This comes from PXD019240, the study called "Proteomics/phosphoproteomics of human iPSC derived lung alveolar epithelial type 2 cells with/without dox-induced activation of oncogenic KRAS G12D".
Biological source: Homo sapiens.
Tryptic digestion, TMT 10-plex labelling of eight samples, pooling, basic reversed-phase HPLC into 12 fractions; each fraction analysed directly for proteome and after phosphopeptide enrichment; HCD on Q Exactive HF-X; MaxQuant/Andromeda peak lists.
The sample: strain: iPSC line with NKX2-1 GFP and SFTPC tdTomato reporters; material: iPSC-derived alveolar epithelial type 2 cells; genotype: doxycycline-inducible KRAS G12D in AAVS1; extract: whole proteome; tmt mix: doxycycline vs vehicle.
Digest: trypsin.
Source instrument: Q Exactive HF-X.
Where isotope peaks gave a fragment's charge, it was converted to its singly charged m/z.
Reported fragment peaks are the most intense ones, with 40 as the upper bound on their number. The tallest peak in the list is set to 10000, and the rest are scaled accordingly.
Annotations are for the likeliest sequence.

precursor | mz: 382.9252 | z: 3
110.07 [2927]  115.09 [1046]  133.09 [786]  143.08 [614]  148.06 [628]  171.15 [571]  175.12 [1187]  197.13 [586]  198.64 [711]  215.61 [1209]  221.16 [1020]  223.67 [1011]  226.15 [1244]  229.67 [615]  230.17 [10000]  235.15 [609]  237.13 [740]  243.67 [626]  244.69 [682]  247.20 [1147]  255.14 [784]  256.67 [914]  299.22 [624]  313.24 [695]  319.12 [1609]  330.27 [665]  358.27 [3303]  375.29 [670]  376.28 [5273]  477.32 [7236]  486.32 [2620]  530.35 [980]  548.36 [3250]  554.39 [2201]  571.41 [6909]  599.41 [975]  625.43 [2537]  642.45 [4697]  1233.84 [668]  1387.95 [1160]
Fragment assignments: 376.28 y1, 477.32 y2, 548.36 y3, 143.08 b2, 599.41 b4, 358.27 y1-H2O, 530.35 y3-H2O, 115.09 a2, 571.41 a4, 230.17 cleaved tag
Best hit: AAK(tmt)VATK(tmt) (95%)
Modified residues: a TMT 6/10/11-plex tag on K3 and a TMT 6/10/11-plex tag on K7
Monoisotopic mass: 1145.7538 Da
Share of listed intensity explained: 52%
Bond coverage: 4 of 6
Source protein: PHD finger protein 3 (PHF3, Q92576)
Species: Homo sapiens